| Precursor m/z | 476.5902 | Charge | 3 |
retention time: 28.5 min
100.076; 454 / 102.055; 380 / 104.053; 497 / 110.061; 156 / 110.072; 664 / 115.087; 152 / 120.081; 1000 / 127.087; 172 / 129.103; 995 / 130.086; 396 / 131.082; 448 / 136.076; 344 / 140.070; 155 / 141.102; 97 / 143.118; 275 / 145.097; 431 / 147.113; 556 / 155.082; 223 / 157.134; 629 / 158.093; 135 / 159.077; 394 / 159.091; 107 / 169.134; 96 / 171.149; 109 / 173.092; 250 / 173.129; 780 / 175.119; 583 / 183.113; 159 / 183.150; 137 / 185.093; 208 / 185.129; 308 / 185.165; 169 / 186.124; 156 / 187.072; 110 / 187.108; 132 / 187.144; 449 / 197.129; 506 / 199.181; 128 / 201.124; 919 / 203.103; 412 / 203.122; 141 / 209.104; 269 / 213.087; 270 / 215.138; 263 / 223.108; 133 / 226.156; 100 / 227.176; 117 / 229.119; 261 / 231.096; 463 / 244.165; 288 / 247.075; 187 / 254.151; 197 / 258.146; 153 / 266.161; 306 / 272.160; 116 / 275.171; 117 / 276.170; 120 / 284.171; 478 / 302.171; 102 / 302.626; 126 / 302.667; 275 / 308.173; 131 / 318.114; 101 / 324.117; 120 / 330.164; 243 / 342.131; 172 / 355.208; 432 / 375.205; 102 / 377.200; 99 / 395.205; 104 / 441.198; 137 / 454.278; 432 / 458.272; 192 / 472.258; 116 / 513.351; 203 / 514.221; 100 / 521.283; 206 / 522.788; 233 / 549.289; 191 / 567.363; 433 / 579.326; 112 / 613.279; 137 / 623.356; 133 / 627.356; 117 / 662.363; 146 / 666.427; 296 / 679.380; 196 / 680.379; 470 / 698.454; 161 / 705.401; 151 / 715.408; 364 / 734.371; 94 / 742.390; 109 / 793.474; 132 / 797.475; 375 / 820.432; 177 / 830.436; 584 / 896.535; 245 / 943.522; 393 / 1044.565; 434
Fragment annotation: y1 +K = 147.113 | y2 +H = 284.171 | y3 +A = 355.208 | y4 +V = 454.278 | y5 +I = 567.363 | y6 +V = 666.427 | y7 +M = 797.475 | y8 +V = 896.535 | b2 +AT = 173.092 | y1-H2O = 129.103 | y1-NH3 = 130.086 | y2-H2O = 266.161 | b2-H2O = 155.082 | b5-H2O = 514.221 | b6-H2O = 613.279 | a2 = 145.097 | VAH internal = 308.173 | TEV internal = 330.164 | imm(E) = 102.055 | imm(M) = 104.053 | imm(H) = 110.072
Rank 1: ATETEVMVIVAHK (confidence 99%)
Modified residues: none
Elemental formula: C62H106N16O20S
Calculated mass: 1426.7490 Da
Cleavages seen: 9 of 12
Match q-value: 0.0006
Neutral mass: 1426.749 Da
Likely also present: IASLTLDSDRLPK/3 at m/z 476.94, with b2 = 185.129 | y2 = 244.165 | b3 = 272.160 | y4 = 513.351 | y6 = 715.408 | y7 = 830.436 | y8 = 943.522 | y9 = 1044.565

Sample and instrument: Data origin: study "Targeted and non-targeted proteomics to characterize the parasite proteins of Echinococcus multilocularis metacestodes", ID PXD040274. Biological source: Echinococcus multilocularis. Recorded for this sample: material: metacestode vesicle tissue; method: nanoLC C18, Q Exactive, data-dependent label-free. Digested with trypsin. Fragmentation was done with HCD.